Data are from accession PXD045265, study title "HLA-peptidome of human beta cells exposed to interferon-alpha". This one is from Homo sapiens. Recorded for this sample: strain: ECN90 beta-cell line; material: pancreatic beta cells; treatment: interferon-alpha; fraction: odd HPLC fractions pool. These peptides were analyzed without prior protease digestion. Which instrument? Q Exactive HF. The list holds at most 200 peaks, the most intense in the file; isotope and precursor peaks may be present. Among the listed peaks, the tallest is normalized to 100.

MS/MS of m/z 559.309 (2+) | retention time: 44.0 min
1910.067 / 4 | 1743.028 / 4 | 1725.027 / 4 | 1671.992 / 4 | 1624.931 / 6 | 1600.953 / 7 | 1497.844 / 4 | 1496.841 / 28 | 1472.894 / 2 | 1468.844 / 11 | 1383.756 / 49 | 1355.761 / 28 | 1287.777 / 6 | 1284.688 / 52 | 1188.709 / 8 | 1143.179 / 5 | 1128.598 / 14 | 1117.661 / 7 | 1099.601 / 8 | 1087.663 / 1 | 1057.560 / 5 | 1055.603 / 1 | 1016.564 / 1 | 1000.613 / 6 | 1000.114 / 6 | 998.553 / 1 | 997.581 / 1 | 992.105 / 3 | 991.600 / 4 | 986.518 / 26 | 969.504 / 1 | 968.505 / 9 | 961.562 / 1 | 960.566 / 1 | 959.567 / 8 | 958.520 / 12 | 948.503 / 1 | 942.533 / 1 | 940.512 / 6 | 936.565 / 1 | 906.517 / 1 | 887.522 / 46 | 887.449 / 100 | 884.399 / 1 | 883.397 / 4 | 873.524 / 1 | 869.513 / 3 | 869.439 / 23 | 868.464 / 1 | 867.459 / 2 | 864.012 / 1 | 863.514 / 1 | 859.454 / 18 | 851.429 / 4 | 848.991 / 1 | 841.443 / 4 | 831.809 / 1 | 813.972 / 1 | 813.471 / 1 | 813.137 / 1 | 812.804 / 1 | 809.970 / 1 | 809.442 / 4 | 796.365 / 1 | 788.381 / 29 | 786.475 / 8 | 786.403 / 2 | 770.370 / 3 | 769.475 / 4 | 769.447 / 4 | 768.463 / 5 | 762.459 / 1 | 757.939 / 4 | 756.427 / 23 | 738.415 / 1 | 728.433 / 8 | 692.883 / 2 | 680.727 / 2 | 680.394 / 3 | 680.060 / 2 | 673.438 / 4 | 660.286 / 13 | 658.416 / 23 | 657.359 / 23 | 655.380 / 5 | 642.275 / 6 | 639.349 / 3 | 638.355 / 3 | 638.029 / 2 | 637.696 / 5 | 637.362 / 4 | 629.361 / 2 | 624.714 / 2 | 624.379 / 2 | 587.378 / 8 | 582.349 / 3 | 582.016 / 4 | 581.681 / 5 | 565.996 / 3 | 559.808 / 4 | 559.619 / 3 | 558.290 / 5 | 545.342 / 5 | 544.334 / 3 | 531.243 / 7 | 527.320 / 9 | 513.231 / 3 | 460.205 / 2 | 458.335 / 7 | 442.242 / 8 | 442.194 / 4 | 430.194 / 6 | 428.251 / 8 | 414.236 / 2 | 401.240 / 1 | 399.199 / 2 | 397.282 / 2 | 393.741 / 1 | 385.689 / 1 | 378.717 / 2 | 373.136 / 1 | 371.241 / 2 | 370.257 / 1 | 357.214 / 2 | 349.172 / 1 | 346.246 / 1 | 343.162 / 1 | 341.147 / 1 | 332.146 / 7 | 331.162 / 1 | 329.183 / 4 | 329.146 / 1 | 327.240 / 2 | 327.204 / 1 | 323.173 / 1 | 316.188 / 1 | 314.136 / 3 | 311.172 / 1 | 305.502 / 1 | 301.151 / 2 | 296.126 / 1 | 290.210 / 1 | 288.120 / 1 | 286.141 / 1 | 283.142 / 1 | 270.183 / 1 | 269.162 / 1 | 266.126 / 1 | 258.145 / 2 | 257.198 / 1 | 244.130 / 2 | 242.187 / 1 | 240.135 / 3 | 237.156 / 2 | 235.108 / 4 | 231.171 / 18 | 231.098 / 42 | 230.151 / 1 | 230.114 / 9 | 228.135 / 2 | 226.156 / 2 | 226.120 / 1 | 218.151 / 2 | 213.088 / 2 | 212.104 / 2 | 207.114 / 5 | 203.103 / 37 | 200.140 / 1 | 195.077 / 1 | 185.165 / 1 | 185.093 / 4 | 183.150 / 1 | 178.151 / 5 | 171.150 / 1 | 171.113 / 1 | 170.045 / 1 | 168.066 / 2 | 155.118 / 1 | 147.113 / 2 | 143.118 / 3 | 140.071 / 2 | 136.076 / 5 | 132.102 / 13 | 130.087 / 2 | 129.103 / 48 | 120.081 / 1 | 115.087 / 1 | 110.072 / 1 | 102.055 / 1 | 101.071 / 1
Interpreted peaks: y(1) +L = 132.10; y(2) +V = 231.17; y(4) +KV = 458.34; y(5) +E = 587.38; y(6) +A = 658.42; y(7) +Q = 786.48; y(7)++ = 393.74; y(8) +T = 887.52; y(9) +E = 1016.56; b(2) +TE = 231.10; b(3) +T = 332.15; b(4) +Q = 460.21; b(5) +A = 531.24; b(6) +E = 660.29; b(7) +K = 788.38; b(8) +V = 887.45; b(9) +V = 986.52; y(7)-H2O = 768.46; y(7)-NH3 = 769.45; y(8)-H2O = 869.51; y(9)-H2O = 998.55; b(2)-H2O = 213.09; b(3)-H2O = 314.14; b(4)-H2O = 442.19; b(5)-H2O = 513.23; b(6)-H2O = 642.28; b(7)-H2O = 770.37; b(7)-H2O++ = 385.69; b(8)-H2O = 869.44; b(9)-H2O = 968.51; a(2) = 203.10; a(8) = 859.45; a(9) = 958.52; int. TQ-H2O = 212.10; int. TQ = 230.11; int. EK-CO = 230.15; int. EK-H2O = 240.14; int. EK = 258.15; int. TQA-H2O = 283.14; int. TQA = 301.15; int. AEK-H2O = 311.17; int. KVV = 327.24; int. QAE = 329.15; int. AEK = 329.18; int. EKV = 357.21; int. AEKV = 428.25; int. ETQA = 430.19; imm. Q = 101.07; imm. E = 102.06; b(9)-H2O isotope = 969.50
Leading candidate: TETQAEKVVL 99%
Elemental formula: C48H84N12O18
Calculated monoisotopic mass: 1116.6027 Da
Matched intensity: 46%
Cleavages seen: 9 of 9
Protein: Golgi-associated PDZ and coiled-coil motif-containing protein (GOPC, Q9HD26)
Location: 106-115
Organism: Homo sapiens
Observed mass: 1116.603 Da
Stretches of unproven order: none